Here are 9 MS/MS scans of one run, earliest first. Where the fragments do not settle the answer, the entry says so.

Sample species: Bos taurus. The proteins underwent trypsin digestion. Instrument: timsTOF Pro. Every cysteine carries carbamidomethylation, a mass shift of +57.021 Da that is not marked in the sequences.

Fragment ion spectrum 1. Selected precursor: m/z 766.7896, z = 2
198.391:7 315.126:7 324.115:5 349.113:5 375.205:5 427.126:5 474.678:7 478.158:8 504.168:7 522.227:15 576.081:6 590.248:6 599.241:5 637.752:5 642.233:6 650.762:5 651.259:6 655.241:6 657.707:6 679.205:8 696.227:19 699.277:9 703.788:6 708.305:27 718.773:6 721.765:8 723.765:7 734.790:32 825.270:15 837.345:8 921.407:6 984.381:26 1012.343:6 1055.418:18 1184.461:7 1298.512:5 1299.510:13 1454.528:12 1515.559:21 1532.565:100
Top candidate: SM[Oxidation]NEAM[Dioxidation]EWMNNK (prob. 0.40)
Peak labels: precursor+ at 1532.565, precursor-CH4SO++ at 734.790, y7+ at 984.381, y8+ at 1055.418, b4+ at 478.158, y9+ at 1184.461, y3+ at 375.205, y10+ at 1298.512, b3+ at 349.113

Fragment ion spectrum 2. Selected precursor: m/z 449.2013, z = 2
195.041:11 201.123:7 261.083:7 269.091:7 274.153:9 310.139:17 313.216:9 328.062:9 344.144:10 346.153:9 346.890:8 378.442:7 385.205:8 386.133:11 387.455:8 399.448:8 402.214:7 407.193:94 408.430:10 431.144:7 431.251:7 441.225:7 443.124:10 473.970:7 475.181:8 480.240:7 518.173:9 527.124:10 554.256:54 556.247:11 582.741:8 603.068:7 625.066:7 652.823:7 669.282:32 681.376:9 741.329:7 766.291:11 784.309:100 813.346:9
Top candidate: LDDFPM[Dioxidation]K (prob. 0.90)
Calculated mass: 896.3950 Da; Mass error: -7.7 ppm; Residues the ladder does not order: M6-K7
Peak labels: y6+ at 784.309, y3+ at 407.193, y4+ at 554.256, y5+ at 669.282, y2+ at 310.139, y6-H2O+ at 766.291, b3+ at 344.144, a2+ at 201.123

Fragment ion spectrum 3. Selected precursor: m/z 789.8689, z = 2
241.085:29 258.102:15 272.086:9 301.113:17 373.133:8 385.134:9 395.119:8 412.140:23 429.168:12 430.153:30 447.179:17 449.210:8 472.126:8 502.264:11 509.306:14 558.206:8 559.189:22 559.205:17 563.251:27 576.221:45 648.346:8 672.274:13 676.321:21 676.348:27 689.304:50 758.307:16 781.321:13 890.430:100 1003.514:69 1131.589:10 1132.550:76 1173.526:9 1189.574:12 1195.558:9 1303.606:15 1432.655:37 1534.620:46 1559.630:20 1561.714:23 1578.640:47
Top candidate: QM[Dioxidation]FHIITGPNM[Oxidation]GGK (prob. 0.35)
Peak labels: y9+ at 890.430, y10+ at 1003.514, b5+ at 689.304, b4+ at 576.221, b13+ at 1432.655, b4-NH3+ at 559.189, y7+ at 676.321, b5-NH3+ at 672.274, y10++ at 502.264, b4-H2O+ at 558.206

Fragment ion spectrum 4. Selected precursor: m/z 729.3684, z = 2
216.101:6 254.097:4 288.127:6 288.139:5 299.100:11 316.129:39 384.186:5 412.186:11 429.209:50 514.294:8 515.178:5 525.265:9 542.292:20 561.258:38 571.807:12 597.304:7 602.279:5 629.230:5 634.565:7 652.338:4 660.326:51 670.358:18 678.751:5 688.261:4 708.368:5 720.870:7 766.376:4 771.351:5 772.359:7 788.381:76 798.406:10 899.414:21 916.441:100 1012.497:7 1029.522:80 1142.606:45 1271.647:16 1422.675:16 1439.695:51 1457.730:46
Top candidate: WELLQQVD[Dehydrated]TSTR (prob. 0.45); WELLQQVDT[Dehydrated]STR (prob. 0.15); WELLQQVDTST[Dehydrated]R (prob. 0.15); WELLQQVDTS[Dehydrated]TR (prob. 0.10)
Peak labels (best match): y8+ at 916.441, y9+ at 1029.522, y7+ at 788.381, y6+ at 660.326, b3+ at 429.209, precursor+ at 1457.730, y10+ at 1142.606, b2+ at 316.129, y5+ at 561.258, y8-NH3+ at 899.414, b4+ at 542.292, y11+ at 1271.647, y10++ at 571.807, b6+ at 798.406, a4+ at 514.294, y9-NH3+ at 1012.497, y7-NH3+ at 771.351, b5-H2O+ at 652.338

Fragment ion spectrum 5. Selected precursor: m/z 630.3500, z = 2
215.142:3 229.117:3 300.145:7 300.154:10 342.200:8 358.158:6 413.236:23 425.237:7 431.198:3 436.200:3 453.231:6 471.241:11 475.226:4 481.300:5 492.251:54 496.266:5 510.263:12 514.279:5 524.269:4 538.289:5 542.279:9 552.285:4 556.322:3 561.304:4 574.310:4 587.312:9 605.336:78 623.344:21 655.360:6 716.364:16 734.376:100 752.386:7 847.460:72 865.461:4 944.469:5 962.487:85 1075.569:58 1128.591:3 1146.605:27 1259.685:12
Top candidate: not identified

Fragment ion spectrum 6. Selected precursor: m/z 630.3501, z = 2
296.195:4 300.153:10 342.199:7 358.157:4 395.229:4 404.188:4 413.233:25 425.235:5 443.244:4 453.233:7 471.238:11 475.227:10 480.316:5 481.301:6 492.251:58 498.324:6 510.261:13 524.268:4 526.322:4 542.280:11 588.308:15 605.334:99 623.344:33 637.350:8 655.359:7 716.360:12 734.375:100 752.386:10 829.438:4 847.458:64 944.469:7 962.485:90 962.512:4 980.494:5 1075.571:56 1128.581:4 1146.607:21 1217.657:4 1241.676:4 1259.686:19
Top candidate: LALDIEIAT[Dehydrated]YR (prob. 0.85)
Calculated mass: 1258.6921 Da; Mass error: -5.1 ppm; Residues the ladder does not order: A8-R11
Peak labels: y6+ at 734.375, y5+ at 605.334, y8+ at 962.485, y7+ at 847.458, y4+ at 492.251, y9+ at 1075.571, b4+ at 413.233, y10+ at 1146.607, precursor+ at 1259.686, y5-NH3+ at 588.308, y6-H2O+ at 716.360, internal-LDIE at 471.238, y4-NH3+ at 475.227, internal-ALD at 300.153, b6-H2O+ at 637.350, internal-LDI at 342.199, y8-H2O+ at 944.469, b6+ at 655.359, a5+ at 498.324, b4-H2O+ at 395.229, b5+ at 526.322, y3-NH3+ at 404.188, internal-DIE at 358.157

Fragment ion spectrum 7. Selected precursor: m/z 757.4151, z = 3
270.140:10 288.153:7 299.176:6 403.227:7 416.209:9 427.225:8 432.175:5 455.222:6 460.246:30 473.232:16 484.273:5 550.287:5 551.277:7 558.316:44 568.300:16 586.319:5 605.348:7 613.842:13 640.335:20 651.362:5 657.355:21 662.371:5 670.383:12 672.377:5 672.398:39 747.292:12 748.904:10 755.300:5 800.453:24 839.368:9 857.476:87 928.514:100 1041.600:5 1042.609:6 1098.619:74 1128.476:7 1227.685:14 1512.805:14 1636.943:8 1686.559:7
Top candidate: EVEELRSSLQGLAGQIVGEVR selected as M+1 (prob. 0.90)
Calculated mass: 2268.2074 Da; Residues the ladder does not order: E1-S8, I16-V17, E19-R21
Peak labels: y9+ at 928.514, y8+ at 857.476, y11+ at 1098.619, y6+ at 672.398, y4+ at 460.246, y7+ at 800.453, y12++ at 613.842, y13++ at 670.383, y15-NH3++ at 748.904, internal-SSLQ at 416.209, y3+ at 403.227, internal-SSL at 288.153, y10+ isotope at 1042.609, y10+ at 1041.600

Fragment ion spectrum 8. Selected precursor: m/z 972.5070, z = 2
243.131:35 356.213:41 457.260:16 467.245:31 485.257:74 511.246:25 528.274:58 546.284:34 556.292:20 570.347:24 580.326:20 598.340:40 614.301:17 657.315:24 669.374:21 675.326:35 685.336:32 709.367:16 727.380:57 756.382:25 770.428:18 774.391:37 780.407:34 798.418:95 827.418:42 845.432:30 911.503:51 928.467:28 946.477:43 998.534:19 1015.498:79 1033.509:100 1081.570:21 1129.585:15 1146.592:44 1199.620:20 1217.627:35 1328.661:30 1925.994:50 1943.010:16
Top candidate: ELLELEALSTAVESTGT[Dehydrated]AK (prob. 0.30); ELLELEALSTAVEST[Dehydrated]GTAK (prob. 0.30); ELLELEALSTAVES[Dehydrated]TGTAK (prob. 0.20)
Peak labels (best match): y11+ at 1033.509, b7+ at 798.418, y11-H2O+ at 1015.498, b4+ at 485.257, y6-H2O+ at 528.274, b6+ at 727.380, b8+ at 911.503, y12+ at 1146.592, y10+ at 946.477, y9-H2O+ at 827.418, b3+ at 356.213, b5+ at 598.340, y8+ at 774.391, y7+ at 675.326, y13+ at 1217.627, b2+ at 243.131, b7-H2O+ at 780.407, y6+ at 546.284, b4-H2O+ at 467.245, y9+ at 845.432, y14-H2O+ at 1328.661, y10-H2O+ at 928.467, y8-H2O+ at 756.382, y7-H2O+ at 657.315, a5+ at 570.347, b10-H2O+ at 1081.570, b5-H2O+ at 580.326, y13-H2O+ at 1199.620, b9+ at 998.534, a7+ at 770.428, b6-H2O+ at 709.367, a4+ at 457.260

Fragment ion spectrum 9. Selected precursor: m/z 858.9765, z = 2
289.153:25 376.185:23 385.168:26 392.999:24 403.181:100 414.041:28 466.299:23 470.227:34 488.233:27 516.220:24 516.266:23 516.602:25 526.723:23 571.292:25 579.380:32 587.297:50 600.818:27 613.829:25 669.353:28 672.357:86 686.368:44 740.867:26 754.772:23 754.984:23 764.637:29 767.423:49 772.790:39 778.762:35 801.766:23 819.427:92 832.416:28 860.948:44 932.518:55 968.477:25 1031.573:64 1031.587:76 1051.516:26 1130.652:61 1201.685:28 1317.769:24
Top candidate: TVSDLAVVLFET[Dehydrated]ATLR (prob. 0.15); TVSDLAVVLFETAT[Dehydrated]LR (prob. 0.15); TVSDLAVVLFE[Dehydrated]TATLR (prob. 0.10)
Peak labels (best match): b4+ at 403.181, y7+ at 819.427, y6+ at 672.357, y9+ at 1031.587, y10+ at 1130.652, y8+ at 932.518, b6+ at 587.297, b8-H2O+ at 767.423, b7+ at 686.368, y11+ at 1201.685, b4-H2O+ at 385.168, b5+ at 516.266